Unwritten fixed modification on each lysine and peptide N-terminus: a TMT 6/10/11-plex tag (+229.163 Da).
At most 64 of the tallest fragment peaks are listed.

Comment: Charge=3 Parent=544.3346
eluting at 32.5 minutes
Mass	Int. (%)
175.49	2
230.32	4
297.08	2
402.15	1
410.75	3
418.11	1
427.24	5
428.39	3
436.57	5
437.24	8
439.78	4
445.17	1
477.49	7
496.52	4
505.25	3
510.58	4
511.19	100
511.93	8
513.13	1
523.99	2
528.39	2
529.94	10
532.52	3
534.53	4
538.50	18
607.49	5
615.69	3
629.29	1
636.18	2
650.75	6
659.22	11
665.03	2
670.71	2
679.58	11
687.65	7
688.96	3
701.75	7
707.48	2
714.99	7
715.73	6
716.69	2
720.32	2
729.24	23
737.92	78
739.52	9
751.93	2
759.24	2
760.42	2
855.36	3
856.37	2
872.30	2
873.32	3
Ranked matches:
1. TKAIIEDVQR (prob. 55%)
2. other (prob. 45%)
Labelled peaks:
* 538.50 = prec-H2O+++
* 729.24 = b9++

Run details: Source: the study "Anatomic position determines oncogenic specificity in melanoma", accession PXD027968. Taxonomy: Homo sapiens. Experimental condition: strain: WM3918; material: melanoma cells; genotype: CRKL overexpression; extract: anti-V5 immunoprecipitation; multiplexed groups: V5-tagged CRKL bait (6 replicates) and untagged CRKL control (5 replicates). Peptides were produced with trypsin as the protease. The spectra come from Orbitrap Fusion Lumos, and fragmentation was by CID. Fragment masses are of low resolution, good to about 0.5 m/z.